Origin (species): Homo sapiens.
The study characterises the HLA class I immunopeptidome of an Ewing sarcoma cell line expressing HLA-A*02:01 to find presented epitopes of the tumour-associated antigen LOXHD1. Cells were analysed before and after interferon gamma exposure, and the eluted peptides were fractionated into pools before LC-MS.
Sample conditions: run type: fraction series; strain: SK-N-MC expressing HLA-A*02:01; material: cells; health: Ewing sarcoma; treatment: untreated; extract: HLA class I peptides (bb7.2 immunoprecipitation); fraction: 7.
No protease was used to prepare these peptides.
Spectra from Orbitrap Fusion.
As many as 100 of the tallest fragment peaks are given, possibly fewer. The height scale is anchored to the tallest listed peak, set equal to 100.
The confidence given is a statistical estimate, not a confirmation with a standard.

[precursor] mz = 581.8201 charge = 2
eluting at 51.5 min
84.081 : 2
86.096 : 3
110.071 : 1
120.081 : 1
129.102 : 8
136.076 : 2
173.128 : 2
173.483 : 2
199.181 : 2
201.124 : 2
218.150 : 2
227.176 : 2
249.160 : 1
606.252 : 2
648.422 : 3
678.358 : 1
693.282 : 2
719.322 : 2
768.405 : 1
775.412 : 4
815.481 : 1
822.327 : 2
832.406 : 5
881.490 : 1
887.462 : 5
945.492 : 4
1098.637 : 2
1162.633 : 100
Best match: SLM[Oxidation]HSFILKA [0.90]
Calculated monoisotopic mass: 1161.6216 Da
Bond coverage: 5 of 9
Protein's organism: Homo sapiens
Measured neutral mass: 1161.626 Da
Order taken from the database: S1-L2, H4-F6, K9-A10
Matched peaks:
- 1162.633: parent
- 832.406: b7
- 945.492: b8
- 86.096: imm. L/I
- 218.150: y2
- 173.128: a2
- 84.081: imm. K-NH3
- 719.322: b6
- 201.124: b2
- 110.071: imm. H
- 815.481: y7
- 768.405: b7-CH4SO
- 881.490: b8-CH4SO
- 120.081: imm. F